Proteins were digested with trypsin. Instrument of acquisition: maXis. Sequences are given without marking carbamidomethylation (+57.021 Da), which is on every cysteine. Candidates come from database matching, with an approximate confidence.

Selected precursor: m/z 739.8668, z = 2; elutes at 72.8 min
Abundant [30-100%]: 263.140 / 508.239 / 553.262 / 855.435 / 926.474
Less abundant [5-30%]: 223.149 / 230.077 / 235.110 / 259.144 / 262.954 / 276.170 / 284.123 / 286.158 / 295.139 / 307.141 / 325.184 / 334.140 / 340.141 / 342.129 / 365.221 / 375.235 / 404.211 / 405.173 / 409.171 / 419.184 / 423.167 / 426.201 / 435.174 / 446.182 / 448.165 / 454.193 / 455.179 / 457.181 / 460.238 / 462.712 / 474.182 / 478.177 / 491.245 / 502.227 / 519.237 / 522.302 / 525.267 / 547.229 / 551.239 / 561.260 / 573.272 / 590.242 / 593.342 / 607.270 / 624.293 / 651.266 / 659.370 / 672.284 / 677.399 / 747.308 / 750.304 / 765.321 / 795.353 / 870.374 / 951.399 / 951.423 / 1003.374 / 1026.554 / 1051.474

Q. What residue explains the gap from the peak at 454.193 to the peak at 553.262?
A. Observed 99.069, residue mass 99.068, matched to valine (V).

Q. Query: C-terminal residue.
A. The residue is arginine (R).

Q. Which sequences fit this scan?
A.
1) (-17.03)-QIDNVADFAFVTR: secure

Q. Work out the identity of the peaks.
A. 259.144 [y2-17], 276.170 [y2], 334.140 [internal ADF], 375.235 [y3], 426.201 [a4], 454.193 [b4], 522.302 [y4], 525.267 [a5], 553.262 [b5], 593.342 [y5], 607.270 [b6-17], 624.293 [b6], 855.435 [y7], 926.474 [y8]

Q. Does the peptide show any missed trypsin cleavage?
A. No.

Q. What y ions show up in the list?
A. y2, y3, y4, y5, y7 and y8.